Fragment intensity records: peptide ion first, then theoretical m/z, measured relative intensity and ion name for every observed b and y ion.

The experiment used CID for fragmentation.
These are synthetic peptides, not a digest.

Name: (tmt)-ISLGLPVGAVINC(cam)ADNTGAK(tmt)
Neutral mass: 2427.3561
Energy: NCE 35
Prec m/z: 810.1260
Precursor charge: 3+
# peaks
moz=343.254 | RelativeIntensity=275 | id=b1
moz=376.276 | RelativeIntensity=1000 | id=y1
moz=430.286 | RelativeIntensity=72 | id=b2
moz=447.313 | RelativeIntensity=275 | id=y2
moz=453.248 | RelativeIntensity=29 | id=y7²⁺
moz=504.334 | RelativeIntensity=870 | id=y3
moz=533.263 | RelativeIntensity=43 | id=y8²⁺
moz=543.370 | RelativeIntensity=116 | id=b3
moz=590.285 | RelativeIntensity=217 | id=y9²⁺
moz=600.392 | RelativeIntensity=72 | id=b4
moz=605.382 | RelativeIntensity=275 | id=y4
moz=646.827 | RelativeIntensity=130 | id=y10²⁺
moz=696.361 | RelativeIntensity=101 | id=y11²⁺
moz=713.476 | RelativeIntensity=884 | id=b5
moz=719.425 | RelativeIntensity=261 | id=y5
moz=731.880 | RelativeIntensity=101 | id=y12²⁺
moz=760.390 | RelativeIntensity=232 | id=y13²⁺
moz=834.452 | RelativeIntensity=232 | id=y6
moz=858.451 | RelativeIntensity=217 | id=y15²⁺
moz=905.489 | RelativeIntensity=319 | id=y7
moz=909.597 | RelativeIntensity=203 | id=b7
moz=914.993 | RelativeIntensity=43 | id=y16²⁺
moz=943.504 | RelativeIntensity=101 | id=y17²⁺
moz=966.619 | RelativeIntensity=130 | id=b8
moz=1037.656 | RelativeIntensity=275 | id=b9
moz=1043.562 | RelativeIntensity=87 | id=y19²⁺
moz=1065.520 | RelativeIntensity=203 | id=y8
moz=1136.724 | RelativeIntensity=667 | id=b10
moz=1179.562 | RelativeIntensity=217 | id=y9
moz=1249.808 | RelativeIntensity=203 | id=b11
moz=1292.647 | RelativeIntensity=101 | id=y10
moz=1363.851 | RelativeIntensity=116 | id=b12
moz=1391.715 | RelativeIntensity=14 | id=y11
moz=1462.752 | RelativeIntensity=87 | id=y12

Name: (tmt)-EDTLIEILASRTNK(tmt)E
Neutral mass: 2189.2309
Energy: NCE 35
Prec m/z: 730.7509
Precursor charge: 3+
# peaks
moz=359.213 | RelativeIntensity=88 | id=b1
moz=474.240 | RelativeIntensity=421 | id=b2
moz=482.275 | RelativeIntensity=35 | id=y6²⁺
moz=505.318 | RelativeIntensity=70 | id=y2
moz=517.793 | RelativeIntensity=53 | id=y7²⁺
moz=574.335 | RelativeIntensity=53 | id=y8²⁺
moz=575.287 | RelativeIntensity=105 | id=b3
moz=619.361 | RelativeIntensity=105 | id=y3
moz=630.877 | RelativeIntensity=807 | id=y9²⁺
moz=688.371 | RelativeIntensity=684 | id=b4
moz=695.399 | RelativeIntensity=105 | id=y10²⁺
moz=720.409 | RelativeIntensity=228 | id=y4
moz=735.922 | RelativeIntensity=18 | id=b11²⁺
moz=751.941 | RelativeIntensity=105 | id=y11²⁺
moz=786.446 | RelativeIntensity=18 | id=b12²⁺
moz=801.456 | RelativeIntensity=246 | id=b5
moz=808.483 | RelativeIntensity=88 | id=y12²⁺
moz=843.467 | RelativeIntensity=88 | id=b13²⁺
moz=859.006 | RelativeIntensity=1000 | id=y13²⁺
moz=876.510 | RelativeIntensity=53 | id=y5
moz=916.520 | RelativeIntensity=333 | id=y14²⁺
moz=930.498 | RelativeIntensity=631 | id=b6
moz=963.542 | RelativeIntensity=70 | id=y6
moz=1022.096 | RelativeIntensity=18 | id=b14²⁺
moz=1034.579 | RelativeIntensity=70 | id=y7
moz=1043.582 | RelativeIntensity=193 | id=b7
moz=1147.663 | RelativeIntensity=70 | id=y8
moz=1156.666 | RelativeIntensity=70 | id=b8
moz=1227.703 | RelativeIntensity=35 | id=b9
moz=1260.747 | RelativeIntensity=18 | id=y9
moz=1389.790 | RelativeIntensity=18 | id=y10

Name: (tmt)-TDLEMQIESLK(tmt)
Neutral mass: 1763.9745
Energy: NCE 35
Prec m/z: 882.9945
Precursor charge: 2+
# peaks
moz=331.218 | RelativeIntensity=120 | id=b1
moz=376.276 | RelativeIntensity=1000 | id=y1
moz=409.763 | RelativeIntensity=20 | id=y5²⁺
moz=446.245 | RelativeIntensity=70 | id=b2
moz=473.792 | RelativeIntensity=120 | id=y6²⁺
moz=489.360 | RelativeIntensity=60 | id=y2
moz=539.312 | RelativeIntensity=50 | id=y7²⁺
moz=559.329 | RelativeIntensity=50 | id=b3
moz=576.392 | RelativeIntensity=410 | id=y3
moz=603.834 | RelativeIntensity=50 | id=y8²⁺
moz=660.376 | RelativeIntensity=70 | id=y9²⁺
moz=688.371 | RelativeIntensity=30 | id=b4
moz=705.434 | RelativeIntensity=60 | id=y4
moz=717.889 | RelativeIntensity=60 | id=y10²⁺
moz=818.518 | RelativeIntensity=570 | id=y5
moz=819.412 | RelativeIntensity=550 | id=b5
moz=946.577 | RelativeIntensity=30 | id=y6
moz=947.471 | RelativeIntensity=30 | id=b6
moz=1060.555 | RelativeIntensity=30 | id=b7
moz=1077.618 | RelativeIntensity=20 | id=y7
moz=1189.597 | RelativeIntensity=100 | id=b8
moz=1276.629 | RelativeIntensity=20 | id=b9
moz=1319.744 | RelativeIntensity=120 | id=y9
moz=1389.713 | RelativeIntensity=520 | id=b10

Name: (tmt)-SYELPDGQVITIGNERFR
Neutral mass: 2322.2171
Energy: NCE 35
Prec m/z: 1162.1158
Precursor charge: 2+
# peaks
moz=478.288 | RelativeIntensity=30 | id=y3
moz=480.266 | RelativeIntensity=40 | id=b2
moz=609.308 | RelativeIntensity=280 | id=b3
moz=695.383 | RelativeIntensity=150 | id=y12²⁺
moz=722.392 | RelativeIntensity=270 | id=b4
moz=778.395 | RelativeIntensity=20 | id=y6
moz=801.423 | RelativeIntensity=10 | id=y14²⁺
moz=819.445 | RelativeIntensity=10 | id=b5
moz=857.965 | RelativeIntensity=80 | id=y15²⁺
moz=891.480 | RelativeIntensity=20 | id=y7
moz=934.472 | RelativeIntensity=1000 | id=b6
moz=992.527 | RelativeIntensity=10 | id=y8
moz=1001.526 | RelativeIntensity=20 | id=b16²⁺
moz=1004.018 | RelativeIntensity=30 | id=y17²⁺
moz=1075.060 | RelativeIntensity=100 | id=b17²⁺
moz=1105.611 | RelativeIntensity=20 | id=y9
moz=1119.552 | RelativeIntensity=30 | id=b8
moz=1218.620 | RelativeIntensity=40 | id=b9
moz=1331.704 | RelativeIntensity=40 | id=b10
moz=1332.738 | RelativeIntensity=20 | id=y11
moz=1389.760 | RelativeIntensity=820 | id=y12
moz=1545.836 | RelativeIntensity=20 | id=b12
moz=1601.839 | RelativeIntensity=30 | id=y14
moz=1602.858 | RelativeIntensity=30 | id=b13
moz=1714.923 | RelativeIntensity=10 | id=y15
moz=1845.943 | RelativeIntensity=20 | id=b15

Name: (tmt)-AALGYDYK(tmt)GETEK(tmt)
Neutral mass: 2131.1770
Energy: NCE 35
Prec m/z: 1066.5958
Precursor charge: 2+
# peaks
moz=301.207 | RelativeIntensity=30 | id=b1
moz=372.244 | RelativeIntensity=160 | id=b2
moz=376.276 | RelativeIntensity=170 | id=y1
moz=485.328 | RelativeIntensity=190 | id=b3
moz=505.318 | RelativeIntensity=50 | id=y2
moz=542.350 | RelativeIntensity=110 | id=b4
moz=575.348 | RelativeIntensity=20 | id=y6²⁺
moz=606.366 | RelativeIntensity=180 | id=y3
moz=656.879 | RelativeIntensity=560 | id=y7²⁺
moz=670.884 | RelativeIntensity=30 | id=b8²⁺
moz=699.395 | RelativeIntensity=30 | id=b9²⁺
moz=705.413 | RelativeIntensity=100 | id=b5
moz=714.393 | RelativeIntensity=40 | id=y8²⁺
moz=735.409 | RelativeIntensity=30 | id=y4
moz=763.916 | RelativeIntensity=80 | id=b10²⁺
moz=792.430 | RelativeIntensity=320 | id=y5
moz=795.924 | RelativeIntensity=30 | id=y9²⁺
moz=814.440 | RelativeIntensity=30 | id=b11²⁺
moz=820.440 | RelativeIntensity=1000 | id=b6
moz=824.435 | RelativeIntensity=90 | id=y10²⁺
moz=878.962 | RelativeIntensity=150 | id=b12²⁺
moz=880.977 | RelativeIntensity=140 | id=y11²⁺
moz=916.496 | RelativeIntensity=240 | id=y12²⁺
moz=983.504 | RelativeIntensity=80 | id=b7
moz=1149.688 | RelativeIntensity=140 | id=y6
moz=1312.751 | RelativeIntensity=950 | id=y7
moz=1340.761 | RelativeIntensity=180 | id=b8
moz=1397.783 | RelativeIntensity=60 | id=b9
moz=1427.778 | RelativeIntensity=140 | id=y8
moz=1526.826 | RelativeIntensity=190 | id=b10
moz=1590.842 | RelativeIntensity=60 | id=y9
moz=1627.873 | RelativeIntensity=50 | id=b11
moz=1647.863 | RelativeIntensity=210 | id=y10
moz=1756.916 | RelativeIntensity=150 | id=b12
moz=1760.947 | RelativeIntensity=90 | id=y11
moz=1831.984 | RelativeIntensity=70 | id=y12